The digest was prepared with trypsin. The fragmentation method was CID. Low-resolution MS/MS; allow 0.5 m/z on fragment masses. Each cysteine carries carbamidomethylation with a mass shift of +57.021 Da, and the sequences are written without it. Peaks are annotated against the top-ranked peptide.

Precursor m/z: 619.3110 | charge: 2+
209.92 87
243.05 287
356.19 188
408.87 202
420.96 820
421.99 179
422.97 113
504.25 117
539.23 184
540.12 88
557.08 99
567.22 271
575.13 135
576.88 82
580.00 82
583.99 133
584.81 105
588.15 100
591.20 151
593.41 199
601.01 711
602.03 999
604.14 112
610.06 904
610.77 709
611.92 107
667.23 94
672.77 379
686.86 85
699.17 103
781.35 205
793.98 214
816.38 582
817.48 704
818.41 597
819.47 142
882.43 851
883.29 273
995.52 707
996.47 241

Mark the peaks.
243.05 [b2], 356.19 [b3], 539.23 [y5], 540.12 [y5 13C], 610.06 [parent-H2O 2+], 667.23 [y6], 781.35 [y7], 882.43 [y8], 883.29 [y8 13C], 995.52 [y9], 996.47 [y9 13C]

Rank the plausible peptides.
NQLTNQGTYAK (prob. 0.99)

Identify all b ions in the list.
b2 and b3.